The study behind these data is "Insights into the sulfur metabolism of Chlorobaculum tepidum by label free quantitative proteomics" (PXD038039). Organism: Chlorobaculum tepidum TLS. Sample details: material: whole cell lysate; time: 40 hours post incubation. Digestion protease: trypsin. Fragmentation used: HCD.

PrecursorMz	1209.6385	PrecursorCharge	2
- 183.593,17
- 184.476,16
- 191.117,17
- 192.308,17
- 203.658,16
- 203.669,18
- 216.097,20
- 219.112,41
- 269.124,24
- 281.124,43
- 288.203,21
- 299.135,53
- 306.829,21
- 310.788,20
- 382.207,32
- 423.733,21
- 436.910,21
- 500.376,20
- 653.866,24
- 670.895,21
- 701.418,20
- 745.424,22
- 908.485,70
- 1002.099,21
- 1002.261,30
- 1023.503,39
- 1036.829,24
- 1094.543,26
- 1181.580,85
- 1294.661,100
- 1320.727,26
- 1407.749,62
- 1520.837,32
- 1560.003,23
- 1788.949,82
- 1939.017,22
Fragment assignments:
mz,ion
288.20,y2 +LR
745.42,y6
908.49,y7 +Y
1023.50,y8 +D
1094.54,y9 +A
1181.58,y10 +S
1294.66,y11 +L
1407.75,y12 +L
1520.84,y13 +L
1788.95,y16 +PGN
219.11,b2 +AF
191.12,a2
216.10,int(SQ)
269.12,int(NPG)
281.12,int(PSN-H2O)
299.14,int(PSN)
382.21,int(PGNL)
Sequence: AFIPSNPGNLLLSADYSQIELR [secure, 99%]
Elemental formula: C109H172N28O34; Cleavages seen: 11 of 21; Protein match: DNA polymerase I (polA, Q8KBW5); Position in protein: 711-732; Observed mass: 2417.262 Da; Residues whose order the peaks leave open: A1-F2, I3-N6, P7-N9, S17-E20, L21-R22